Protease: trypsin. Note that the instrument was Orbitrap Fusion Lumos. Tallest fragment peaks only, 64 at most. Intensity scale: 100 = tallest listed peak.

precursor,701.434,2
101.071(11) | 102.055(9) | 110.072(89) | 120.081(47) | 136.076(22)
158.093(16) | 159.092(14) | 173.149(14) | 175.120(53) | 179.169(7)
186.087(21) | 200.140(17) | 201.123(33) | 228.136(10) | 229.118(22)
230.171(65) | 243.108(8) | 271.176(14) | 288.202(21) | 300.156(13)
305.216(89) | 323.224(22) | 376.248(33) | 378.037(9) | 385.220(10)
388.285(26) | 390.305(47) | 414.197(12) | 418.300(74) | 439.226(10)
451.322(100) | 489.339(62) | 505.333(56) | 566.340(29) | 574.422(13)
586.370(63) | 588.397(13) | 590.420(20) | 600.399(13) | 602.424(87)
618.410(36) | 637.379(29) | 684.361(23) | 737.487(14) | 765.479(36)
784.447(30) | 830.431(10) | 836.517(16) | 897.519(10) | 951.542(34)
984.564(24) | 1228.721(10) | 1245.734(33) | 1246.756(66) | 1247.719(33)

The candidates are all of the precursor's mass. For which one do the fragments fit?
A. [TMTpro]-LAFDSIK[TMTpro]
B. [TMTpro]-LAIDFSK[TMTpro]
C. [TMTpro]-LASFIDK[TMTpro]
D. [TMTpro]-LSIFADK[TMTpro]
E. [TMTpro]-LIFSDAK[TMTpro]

D: [TMTpro]-LSIFADK[TMTpro].

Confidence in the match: 99%
Ions assigned: 451.32 y(1), 418.30 b(1), 505.33 b(2), 390.31 a(1), 120.08 immonium F, 765.48 b(4), 618.41 b(3), 951.54 b(6), 784.45 y(4), 637.38 y(3), 566.34 y(2), 984.56 y(6), 590.42 a(3), 836.52 b(5), 737.49 a(4), 600.40 b(3)-H2O, 897.52 y(5)